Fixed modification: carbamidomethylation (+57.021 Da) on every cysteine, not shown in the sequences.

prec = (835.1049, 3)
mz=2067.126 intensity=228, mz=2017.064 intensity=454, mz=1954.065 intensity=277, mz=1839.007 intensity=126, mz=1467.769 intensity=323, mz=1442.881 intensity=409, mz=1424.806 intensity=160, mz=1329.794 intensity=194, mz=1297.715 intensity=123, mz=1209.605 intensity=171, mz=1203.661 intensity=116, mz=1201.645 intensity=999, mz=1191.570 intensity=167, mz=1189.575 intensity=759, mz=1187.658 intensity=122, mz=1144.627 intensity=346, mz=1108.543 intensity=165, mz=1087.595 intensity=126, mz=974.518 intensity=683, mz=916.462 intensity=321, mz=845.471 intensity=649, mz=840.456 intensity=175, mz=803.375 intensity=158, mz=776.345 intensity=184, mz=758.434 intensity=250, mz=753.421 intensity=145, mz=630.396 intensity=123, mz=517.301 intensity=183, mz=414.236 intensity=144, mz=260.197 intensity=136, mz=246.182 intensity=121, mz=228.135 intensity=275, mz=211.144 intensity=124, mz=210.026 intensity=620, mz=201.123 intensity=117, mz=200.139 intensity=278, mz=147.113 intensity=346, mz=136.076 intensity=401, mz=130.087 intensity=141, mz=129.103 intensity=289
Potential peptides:
#1 VDKAPLESYADIGGLESQIQEIK (0.99)
Mods: none
Molecular formula: C110H179N27O39
Precursor mass error: +3.0 ppm
Cleavages seen: 13 of 22
Protein match: 26S proteasome AAAATPase subunit RPT2a, putative (ACA1_365720, L8GLT4)
Protein positions: 181-203
Stretches of unproven order: V1-A4, P5-E7, Y9-D11, Q18-I19, Q20-E21
Peak labels:
ion	m/z
y1-H2O	129.10
y1-NH3	130.09
imm(Y)	136.08
y1	147.11
KA internal	200.14
PL internal	211.14
IGG internal	228.14
y2	260.20
b4	414.24
y4	517.30
b7	753.42
y6	758.43
b8	840.46
y7	845.47
y8	974.52
y9	1087.60
y10	1144.63
b11	1189.58
y11	1201.65
y12-NH3	1297.72

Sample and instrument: Organism(s): Acanthamoeba castellanii str. Neff. Sample conditions: strain: Neff; material: purified mature cyst walls. Digest: trypsin.